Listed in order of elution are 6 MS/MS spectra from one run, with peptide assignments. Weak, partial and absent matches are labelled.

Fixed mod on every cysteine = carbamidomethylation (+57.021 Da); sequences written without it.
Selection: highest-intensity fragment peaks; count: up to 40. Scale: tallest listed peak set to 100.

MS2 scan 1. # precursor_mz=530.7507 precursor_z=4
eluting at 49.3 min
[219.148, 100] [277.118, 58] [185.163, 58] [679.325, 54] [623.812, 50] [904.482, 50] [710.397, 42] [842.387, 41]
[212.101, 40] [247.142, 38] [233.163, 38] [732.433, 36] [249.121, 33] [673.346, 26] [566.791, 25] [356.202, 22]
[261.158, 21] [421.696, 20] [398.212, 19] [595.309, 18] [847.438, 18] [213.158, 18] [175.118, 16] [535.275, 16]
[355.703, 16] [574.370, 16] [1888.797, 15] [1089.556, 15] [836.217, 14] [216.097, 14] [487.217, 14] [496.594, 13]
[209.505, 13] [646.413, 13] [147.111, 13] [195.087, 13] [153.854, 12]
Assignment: LVDSNTQIFEMYGSHGHGK
Match confidence: fairly high
Calculated mass: 2118.9793 Da | Share of listed intensity explained: 24% | Taxon: Nitrospira moscoviensis | Stretches of unproven order: L1-V2, D3-E10, G13-S14, G16-G18
Fragment annotation: y1 = 147.111 | y4 = 398.212 | y5 = 535.275 | y7 = 679.325 | y8 = 842.387 | y8++ = 421.696 | y9++ = 487.217 | b2 = 213.158 | a2 = 185.163

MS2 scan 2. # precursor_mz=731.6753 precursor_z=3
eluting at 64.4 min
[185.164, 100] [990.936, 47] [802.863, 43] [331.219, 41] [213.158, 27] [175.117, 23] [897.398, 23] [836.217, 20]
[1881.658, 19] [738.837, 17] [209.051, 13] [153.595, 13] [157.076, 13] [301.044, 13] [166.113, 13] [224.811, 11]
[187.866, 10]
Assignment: LVSTGMGATTCGYFFPGDRR
Match confidence: fairly high
Calculated mass: 2192.0143 Da | Share of listed intensity explained: 69% | Taxon: Nitrospira moscoviensis | Stretches of unproven order: L1-V2, S3-M6, G7-A8, T9-D18
Fragment annotation: y1 = 175.117 | y2 = 331.219 | y2++ = 166.113 | y12++ = 738.837 | y14++ = 802.863 | y18++ = 990.936 | b2 = 213.158 | a2 = 185.164

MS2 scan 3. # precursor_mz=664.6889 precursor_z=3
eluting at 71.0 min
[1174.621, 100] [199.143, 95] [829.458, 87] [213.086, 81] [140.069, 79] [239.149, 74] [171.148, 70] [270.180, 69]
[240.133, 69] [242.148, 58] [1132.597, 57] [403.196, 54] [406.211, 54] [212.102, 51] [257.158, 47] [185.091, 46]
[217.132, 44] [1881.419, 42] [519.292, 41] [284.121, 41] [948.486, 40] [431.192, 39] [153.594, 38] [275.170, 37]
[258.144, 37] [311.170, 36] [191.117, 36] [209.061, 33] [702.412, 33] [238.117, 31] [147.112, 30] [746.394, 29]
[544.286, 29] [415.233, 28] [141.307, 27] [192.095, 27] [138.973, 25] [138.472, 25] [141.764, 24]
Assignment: ETAFLQKPFTPNVLMQK
Match confidence: fairly high
Calculated mass: 1991.0550 Da | Share of listed intensity explained: 35% | Taxon: Nitrospira moscoviensis | Stretches of unproven order: E1-K7, P8-T10, P11-V13
Fragment annotation: y1 = 147.112 | y2 = 275.170 | y3 = 406.211 | y4 = 519.292 | y7 = 829.458 | y7++ = 415.233 | y10 = 1174.621 | y2-H2O = 257.158 | y2-NH3 = 258.144 | b2-H2O = 213.086 | b3-H2O = 284.121 | b4-H2O = 431.192 | internal-PNV = 311.170

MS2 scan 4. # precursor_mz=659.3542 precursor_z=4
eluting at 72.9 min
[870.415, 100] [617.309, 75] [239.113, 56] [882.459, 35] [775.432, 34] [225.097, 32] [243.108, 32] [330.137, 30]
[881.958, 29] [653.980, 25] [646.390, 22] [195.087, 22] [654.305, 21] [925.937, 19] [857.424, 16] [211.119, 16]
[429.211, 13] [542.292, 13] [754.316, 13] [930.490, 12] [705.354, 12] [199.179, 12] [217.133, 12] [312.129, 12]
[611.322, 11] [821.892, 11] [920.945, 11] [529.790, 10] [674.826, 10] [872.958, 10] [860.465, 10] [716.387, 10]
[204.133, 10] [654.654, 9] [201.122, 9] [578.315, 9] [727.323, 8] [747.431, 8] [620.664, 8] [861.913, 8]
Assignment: KFAVSLEPPGGRPQPTGPLYLVSHS
Match confidence: fairly high
Calculated mass: 2633.3966 Da | Share of listed intensity explained: 37% | Taxon: Nitrospira moscoviensis | Stretches of unproven order: K1-L6, P9-G17, P18-L19, H24-S25
Fragment annotation: y2 = 243.108 | y3 = 330.137 | y4 = 429.211 | y5 = 542.292 | y6 = 705.354 | y17++ = 881.958 | y18++ = 930.490 | y18+++ = 620.664 | b6 = 646.390 | b7 = 775.432 | b17++ = 860.465 | y2-H2O = 225.097 | y3-H2O = 312.129 | y17-H2O++ = 872.958 | y17++ 13C = 882.459

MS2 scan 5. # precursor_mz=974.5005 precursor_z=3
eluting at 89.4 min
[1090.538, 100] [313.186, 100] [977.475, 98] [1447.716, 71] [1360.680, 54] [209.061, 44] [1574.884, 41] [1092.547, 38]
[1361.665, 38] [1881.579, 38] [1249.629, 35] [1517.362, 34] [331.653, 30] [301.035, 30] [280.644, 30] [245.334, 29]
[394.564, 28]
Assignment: QAIPNGCHTGVLLISGNVLSEEVQMVR
Match confidence: low
Fragment annotation: y8 = 977.475 | y9 = 1090.538 | y12 = 1360.680 | y13 = 1447.716 | b3 = 313.186

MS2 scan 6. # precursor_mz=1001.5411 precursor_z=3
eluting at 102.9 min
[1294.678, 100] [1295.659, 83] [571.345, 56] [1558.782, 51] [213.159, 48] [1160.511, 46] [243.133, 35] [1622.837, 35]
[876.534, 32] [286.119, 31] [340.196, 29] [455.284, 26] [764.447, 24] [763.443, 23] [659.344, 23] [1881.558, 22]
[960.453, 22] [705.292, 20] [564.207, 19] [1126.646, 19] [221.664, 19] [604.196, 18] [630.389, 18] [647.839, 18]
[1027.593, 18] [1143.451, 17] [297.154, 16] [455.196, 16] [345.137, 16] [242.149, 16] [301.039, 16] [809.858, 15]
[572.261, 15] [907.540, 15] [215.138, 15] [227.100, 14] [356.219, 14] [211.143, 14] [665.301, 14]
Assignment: VLLELANLTNEGISLQPDDVTHALSALR
Match confidence: low
Fragment annotation: y6 = 630.389 | y12 = 1294.678 | y12++ = 647.839 | y15 = 1622.837 | b2 = 213.159 | b4 = 455.284 | internal-TNE = 345.137

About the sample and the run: Sample organism: Nitrospira moscoviensis. Digestion protease: trypsin. Note that the instrument was Q Exactive.